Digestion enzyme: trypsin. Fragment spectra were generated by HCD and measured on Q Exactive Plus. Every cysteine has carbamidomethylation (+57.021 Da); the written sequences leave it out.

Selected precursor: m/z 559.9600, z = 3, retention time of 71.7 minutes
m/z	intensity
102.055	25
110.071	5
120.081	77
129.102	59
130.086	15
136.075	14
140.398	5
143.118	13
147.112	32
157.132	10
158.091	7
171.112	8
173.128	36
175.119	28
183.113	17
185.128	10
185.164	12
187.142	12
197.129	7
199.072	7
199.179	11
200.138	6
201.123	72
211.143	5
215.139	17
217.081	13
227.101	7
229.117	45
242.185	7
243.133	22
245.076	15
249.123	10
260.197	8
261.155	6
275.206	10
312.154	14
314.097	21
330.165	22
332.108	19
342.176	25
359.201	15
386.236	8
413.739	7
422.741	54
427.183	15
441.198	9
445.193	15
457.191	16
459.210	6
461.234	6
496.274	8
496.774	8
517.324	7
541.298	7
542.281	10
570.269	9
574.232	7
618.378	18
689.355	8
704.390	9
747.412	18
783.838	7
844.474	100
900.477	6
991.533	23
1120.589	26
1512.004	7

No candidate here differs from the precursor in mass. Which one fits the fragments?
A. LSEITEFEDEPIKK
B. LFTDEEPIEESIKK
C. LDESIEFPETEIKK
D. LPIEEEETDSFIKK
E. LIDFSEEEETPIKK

Chosen: C (LDESIEFPETEIKK). Ion types: b and y; matched: 4 for A, 3 for B, 10 for C, 3 for D and 4 for E.

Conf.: 99%
Peaks accounted for:
  147.112 y1
  275.206 y2
  618.378 y5
  844.474 y7
  422.741 y7²⁺
  991.533 y8
  496.274 y8²⁺
  1120.589 y9
  229.117 b2
  445.193 b4
  129.102 y1-H2O
  130.086 y1-NH3
  413.739 y7-H2O²⁺
  427.183 b4-H2O
  201.123 a2
  330.165 a3
  199.072 internal-ES-H2O
  215.139 internal-IE-CO
  217.081 internal-ES
  227.101 internal-PE
  242.185 internal-IK
  243.133 internal-IE
  245.076 internal-DE
  314.097 internal-DES-H2O
  332.108 internal-DES
  457.191 internal-PETE
  459.210 internal-ESIE
  102.055 imm. E
  120.081 imm. F
  496.774 y8²⁺ isotope